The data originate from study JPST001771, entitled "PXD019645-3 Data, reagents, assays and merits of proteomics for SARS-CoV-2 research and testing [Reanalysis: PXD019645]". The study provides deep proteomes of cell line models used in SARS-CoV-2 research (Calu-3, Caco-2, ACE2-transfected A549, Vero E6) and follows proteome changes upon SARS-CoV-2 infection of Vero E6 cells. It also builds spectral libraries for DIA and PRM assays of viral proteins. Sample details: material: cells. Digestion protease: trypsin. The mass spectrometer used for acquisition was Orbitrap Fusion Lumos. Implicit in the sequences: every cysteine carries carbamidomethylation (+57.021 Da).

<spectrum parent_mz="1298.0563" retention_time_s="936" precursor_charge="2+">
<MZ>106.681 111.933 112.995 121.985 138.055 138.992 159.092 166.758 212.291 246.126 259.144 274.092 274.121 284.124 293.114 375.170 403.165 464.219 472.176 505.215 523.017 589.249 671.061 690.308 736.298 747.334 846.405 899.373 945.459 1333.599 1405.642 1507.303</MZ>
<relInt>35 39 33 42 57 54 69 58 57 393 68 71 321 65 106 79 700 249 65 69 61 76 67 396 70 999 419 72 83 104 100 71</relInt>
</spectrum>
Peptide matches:
* CLEWFYEYAGTDDVVGPEGMEK (99%)
Modified residues: only the fixed ones; Elemental formula: C116H163N25O39S2; Error: -0.0 ppm; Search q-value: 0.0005; Order not fixed by the main ion series: C1-L2, E7-A9, G10-D13, P17-E18, G19-K22
Ion assignments:
mz,ion
747.334,y7
403.165,b3
846.405,y8
690.308,y6
246.126,a2
274.121,b2
464.219,y4
293.114,internal YE
1333.599,y13
945.459,y9
375.170,a3
589.249,b4
899.373,b6
736.298,b5
159.092,immonium W
284.124,internal GPE